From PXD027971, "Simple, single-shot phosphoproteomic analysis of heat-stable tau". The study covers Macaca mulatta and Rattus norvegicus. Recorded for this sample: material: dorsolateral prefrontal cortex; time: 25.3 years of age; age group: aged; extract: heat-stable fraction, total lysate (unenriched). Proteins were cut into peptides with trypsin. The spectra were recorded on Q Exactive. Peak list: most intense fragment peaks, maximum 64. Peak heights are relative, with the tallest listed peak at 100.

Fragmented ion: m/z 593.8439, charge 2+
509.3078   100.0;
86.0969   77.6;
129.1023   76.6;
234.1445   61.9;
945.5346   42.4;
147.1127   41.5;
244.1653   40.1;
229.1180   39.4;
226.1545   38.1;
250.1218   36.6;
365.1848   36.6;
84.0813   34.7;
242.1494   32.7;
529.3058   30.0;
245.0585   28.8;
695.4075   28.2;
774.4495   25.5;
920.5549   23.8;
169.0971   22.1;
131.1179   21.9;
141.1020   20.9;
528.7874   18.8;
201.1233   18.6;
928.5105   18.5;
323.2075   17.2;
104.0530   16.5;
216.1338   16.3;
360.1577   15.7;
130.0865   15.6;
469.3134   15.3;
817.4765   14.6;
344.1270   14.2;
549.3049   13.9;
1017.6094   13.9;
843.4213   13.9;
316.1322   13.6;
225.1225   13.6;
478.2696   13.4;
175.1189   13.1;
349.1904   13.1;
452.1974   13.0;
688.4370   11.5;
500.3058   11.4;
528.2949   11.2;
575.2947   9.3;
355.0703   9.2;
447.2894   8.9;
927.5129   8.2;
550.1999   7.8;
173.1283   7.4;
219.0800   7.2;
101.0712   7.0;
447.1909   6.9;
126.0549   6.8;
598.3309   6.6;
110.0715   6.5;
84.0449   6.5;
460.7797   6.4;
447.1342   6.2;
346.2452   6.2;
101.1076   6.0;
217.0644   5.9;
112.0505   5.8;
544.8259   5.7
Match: IQQELQTAKK - high, 99%
Mods: none; Elemental formula: C51H91N15O17; Calculated mass: 1185.6717 Da; Backbone bonds with an ion: 6 of 9; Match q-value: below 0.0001; Precursor neutral mass: 1185.673 Da; Residues the ladder does not order: I1-Q2, L5-Q6, A8-K9
Peak identities:
* 84.0449 = E-18 immonium
* 84.0813 = K-17 immonium
* 86.0969 = L/I immonium
* 101.0712 = Q immonium
* 101.1076 = K immonium
* 129.1023 = y1-18
* 130.0865 = y1-17
* 147.1127 = y1
* 225.1225 = b2-17
* 242.1494 = b2
* 346.2452 = y3
* 447.2894 = y4
* 528.2949 = y9-18^2+
* 528.7874 = y9-17^2+
* 688.4370 = y6
* 817.4765 = y7
* 928.5105 = y8-17
* 945.5346 = y8